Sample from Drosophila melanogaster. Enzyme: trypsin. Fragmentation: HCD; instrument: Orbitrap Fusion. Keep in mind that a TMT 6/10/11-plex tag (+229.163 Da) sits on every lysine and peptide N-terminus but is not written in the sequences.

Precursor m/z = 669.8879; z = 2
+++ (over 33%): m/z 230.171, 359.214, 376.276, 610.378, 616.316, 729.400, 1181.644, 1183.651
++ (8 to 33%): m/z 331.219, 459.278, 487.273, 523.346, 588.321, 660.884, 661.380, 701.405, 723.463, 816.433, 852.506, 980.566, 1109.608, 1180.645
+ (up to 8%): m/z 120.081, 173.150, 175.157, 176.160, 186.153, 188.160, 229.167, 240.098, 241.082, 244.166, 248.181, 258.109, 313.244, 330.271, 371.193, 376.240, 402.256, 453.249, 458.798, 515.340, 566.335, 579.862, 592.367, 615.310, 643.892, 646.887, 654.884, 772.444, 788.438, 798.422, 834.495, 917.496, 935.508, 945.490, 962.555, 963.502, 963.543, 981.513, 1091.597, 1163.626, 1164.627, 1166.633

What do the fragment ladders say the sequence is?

The precursor ion (m/z 669.8879, charge 2+) has a neutral mass of 1337.761 Da.

y-ion ladder, read starting at the C-terminus, from H2O plus a proton (19.018):
y1 376.276: +357.258 = K(+229.16)
y2 523.346: +147.070 = F
y3 610.378: +87.032 = S
y4 723.463: +113.085 = L/I
y5 852.506: +129.043 = E
y6 980.566: +128.060 = Q
From the final y ion to the full peptide (MH+): 358.20 = E with the terminal +229.16

For the b series, read from the N-terminus and start from a proton (1.007):
b1 359.214: +358.207 = E with the terminal +229.16
b2 487.273: +128.059 = Q
b3 616.316: +129.043 = E
b4 729.400: +113.084 = L/I
b5 816.433: +87.033 = S
b6 963.502: +147.069 = F
What is left from the last b ion to MH+ less water: 357.26 = K(+229.16)

EQELSFK matches; calculated mass 1337.760 Da. Caveat: nothing in these steps tells L from I.

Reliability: 0.99
Fragment annotation: [(120.08, "immonium F"), (230.17, "intact tag"), (240.10, "internal QE-H2O"), (258.11, "internal QE"), (331.22, "a1"), (359.21, "b1"), (371.19, "internal QEL"), (376.28, "y1"), (459.28, "a2"), (487.27, "b2"), (523.35, "y2"), (588.32, "a3"), (592.37, "y3-H2O"), (610.38, "y3"), (616.32, "b3"), (660.88, "prec-H2O++"), (661.38, "prec-NH3++"), (701.41, "a4"), (723.46, "y4"), (729.40, "b4"), (788.44, "a5"), (798.42, "b5-H2O"), (816.43, "b5"), (834.50, "y5-H2O"), (852.51, "y5"), (935.51, "a6"), (945.49, "b6-H2O"), (962.56, "y6-H2O"), (963.50, "b6"), (963.54, "y6-NH3"), (980.57, "y6")]